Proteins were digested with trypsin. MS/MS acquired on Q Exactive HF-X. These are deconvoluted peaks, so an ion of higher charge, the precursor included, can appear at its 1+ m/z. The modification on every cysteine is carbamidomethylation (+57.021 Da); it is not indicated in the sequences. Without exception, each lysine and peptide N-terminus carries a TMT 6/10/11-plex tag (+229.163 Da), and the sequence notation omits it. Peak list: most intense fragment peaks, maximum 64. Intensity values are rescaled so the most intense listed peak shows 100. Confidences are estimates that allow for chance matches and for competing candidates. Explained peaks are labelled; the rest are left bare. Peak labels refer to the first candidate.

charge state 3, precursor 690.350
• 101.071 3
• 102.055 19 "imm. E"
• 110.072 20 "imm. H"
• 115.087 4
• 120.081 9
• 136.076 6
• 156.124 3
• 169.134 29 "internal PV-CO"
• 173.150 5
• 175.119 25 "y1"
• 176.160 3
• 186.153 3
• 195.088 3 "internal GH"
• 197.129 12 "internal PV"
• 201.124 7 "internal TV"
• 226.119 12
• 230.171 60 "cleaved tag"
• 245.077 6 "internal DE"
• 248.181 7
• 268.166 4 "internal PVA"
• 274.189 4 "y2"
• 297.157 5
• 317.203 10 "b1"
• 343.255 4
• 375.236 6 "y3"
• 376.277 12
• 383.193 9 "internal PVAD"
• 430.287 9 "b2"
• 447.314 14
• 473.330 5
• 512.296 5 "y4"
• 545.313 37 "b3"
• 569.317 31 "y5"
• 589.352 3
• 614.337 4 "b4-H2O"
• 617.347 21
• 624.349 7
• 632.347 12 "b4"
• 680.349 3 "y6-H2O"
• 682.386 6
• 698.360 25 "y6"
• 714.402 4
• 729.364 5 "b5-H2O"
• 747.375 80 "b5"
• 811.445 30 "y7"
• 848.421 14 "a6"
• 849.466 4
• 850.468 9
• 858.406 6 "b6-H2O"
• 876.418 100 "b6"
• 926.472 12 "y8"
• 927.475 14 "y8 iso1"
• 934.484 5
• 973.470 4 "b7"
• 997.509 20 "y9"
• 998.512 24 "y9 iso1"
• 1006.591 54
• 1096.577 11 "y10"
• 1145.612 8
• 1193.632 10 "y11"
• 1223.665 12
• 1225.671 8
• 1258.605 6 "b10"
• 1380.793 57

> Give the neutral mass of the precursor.
2068.028 Da, where the mass equals 3 times (m/z − 1.00728).

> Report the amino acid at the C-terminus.
R, arginine.

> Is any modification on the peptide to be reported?
No, nothing to report.

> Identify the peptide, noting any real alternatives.
SLDSDEPVADIEGHTVR
Posterior probability: 99%

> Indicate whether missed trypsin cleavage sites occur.
No.